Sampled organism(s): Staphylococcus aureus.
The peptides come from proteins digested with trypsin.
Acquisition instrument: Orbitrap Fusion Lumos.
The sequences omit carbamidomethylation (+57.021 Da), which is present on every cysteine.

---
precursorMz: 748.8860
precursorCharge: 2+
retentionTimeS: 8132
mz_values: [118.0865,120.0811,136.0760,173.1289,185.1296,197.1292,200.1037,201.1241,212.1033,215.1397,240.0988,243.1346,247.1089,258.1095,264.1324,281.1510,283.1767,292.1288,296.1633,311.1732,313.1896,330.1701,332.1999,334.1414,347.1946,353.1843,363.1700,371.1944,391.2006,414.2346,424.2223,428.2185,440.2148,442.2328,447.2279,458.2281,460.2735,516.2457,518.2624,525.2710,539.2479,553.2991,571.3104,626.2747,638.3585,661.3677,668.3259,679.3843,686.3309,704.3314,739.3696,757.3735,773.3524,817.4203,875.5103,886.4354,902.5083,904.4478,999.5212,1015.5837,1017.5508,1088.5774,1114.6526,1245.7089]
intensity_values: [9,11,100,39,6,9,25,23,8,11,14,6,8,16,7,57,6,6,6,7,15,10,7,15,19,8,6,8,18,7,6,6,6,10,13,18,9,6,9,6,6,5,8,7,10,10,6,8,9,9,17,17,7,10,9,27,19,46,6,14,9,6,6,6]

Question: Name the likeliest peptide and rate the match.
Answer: {"SIEQIDAFLAQYV": "firm"}

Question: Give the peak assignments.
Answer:
  136.0760 imm Y
  281.1510 y2
  904.4478 b8
  173.1289 a2
  886.4354 b8-H2O
  200.1037 int. AQ
  201.1241 b2
  391.2006 y3-H2O
  458.2281 b4
  739.3696 b7-H2O
  757.3735 b7
  258.1095 int. EQ
  313.1896 int. LAQ
  334.1414 int. DAF
  240.0988 int. EQ-H2O
  447.2279 int. IDAF
  120.0811 imm F
  330.1701 b3
  118.0865 y1
  686.3309 b6
  571.3104 b5
  332.1999 int. AFL
  668.3259 b6-H2O
  440.2148 b4-H2O
  1088.5774 b10
  999.5212 b9-H2O
  363.1700 int. AQY
  185.1296 int. LA
  292.1288 int. QY
  428.2185 int. QIDA
  553.2991 b5-H2O
Likely co-fragmented peptide: EIAGAITPVPGGVGPLTITMVLNNTLLAEK, 4+, precursor 748.17. Ions: b2 243.1346, y3 347.1946, b4 371.1944, b5 442.2328, y9 1015.5837, y10 1114.6526